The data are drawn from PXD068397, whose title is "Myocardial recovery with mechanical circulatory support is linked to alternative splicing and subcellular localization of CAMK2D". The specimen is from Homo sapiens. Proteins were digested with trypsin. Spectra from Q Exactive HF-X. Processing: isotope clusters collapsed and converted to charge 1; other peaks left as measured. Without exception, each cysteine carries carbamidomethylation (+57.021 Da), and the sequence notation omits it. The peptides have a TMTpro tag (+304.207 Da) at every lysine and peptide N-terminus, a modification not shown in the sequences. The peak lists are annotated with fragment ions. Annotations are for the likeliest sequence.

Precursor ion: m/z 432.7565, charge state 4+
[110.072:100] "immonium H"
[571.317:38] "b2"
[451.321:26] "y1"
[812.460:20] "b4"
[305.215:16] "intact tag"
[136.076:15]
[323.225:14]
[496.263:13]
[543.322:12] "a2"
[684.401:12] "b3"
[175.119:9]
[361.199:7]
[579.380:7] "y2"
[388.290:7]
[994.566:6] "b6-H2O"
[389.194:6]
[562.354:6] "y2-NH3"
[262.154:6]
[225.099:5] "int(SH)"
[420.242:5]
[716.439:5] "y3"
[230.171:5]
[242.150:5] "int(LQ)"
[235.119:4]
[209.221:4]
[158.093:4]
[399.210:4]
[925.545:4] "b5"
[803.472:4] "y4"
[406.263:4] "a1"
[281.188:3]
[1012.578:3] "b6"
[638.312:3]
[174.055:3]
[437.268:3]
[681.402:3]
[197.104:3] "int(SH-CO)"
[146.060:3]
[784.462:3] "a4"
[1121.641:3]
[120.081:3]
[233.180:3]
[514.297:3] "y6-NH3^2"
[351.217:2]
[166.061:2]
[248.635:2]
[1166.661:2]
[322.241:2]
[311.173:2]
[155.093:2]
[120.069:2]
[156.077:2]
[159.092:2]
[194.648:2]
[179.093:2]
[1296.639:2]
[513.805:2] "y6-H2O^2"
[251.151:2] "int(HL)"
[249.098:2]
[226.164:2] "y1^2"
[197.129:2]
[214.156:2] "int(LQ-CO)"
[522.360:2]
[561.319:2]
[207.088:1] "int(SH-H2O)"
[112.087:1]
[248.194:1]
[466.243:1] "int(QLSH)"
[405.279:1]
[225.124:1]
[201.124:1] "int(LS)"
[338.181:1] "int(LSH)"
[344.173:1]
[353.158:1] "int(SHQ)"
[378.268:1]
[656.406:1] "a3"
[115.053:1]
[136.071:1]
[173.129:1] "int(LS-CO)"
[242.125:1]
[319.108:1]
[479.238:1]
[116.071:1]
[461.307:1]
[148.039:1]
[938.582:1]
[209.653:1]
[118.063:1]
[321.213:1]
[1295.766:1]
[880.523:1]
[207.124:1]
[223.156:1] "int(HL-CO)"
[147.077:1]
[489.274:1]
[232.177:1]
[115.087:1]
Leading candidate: EHLQLSHQK, 99%
Molecular formula: C64[13C]14H128N18[15N]4O21
Theoretical neutral mass: 1726.9975 Da
Mass error: -0.4 ppm
Cleavages seen: 7 of 8
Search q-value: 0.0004
Order taken from the database: E1-H2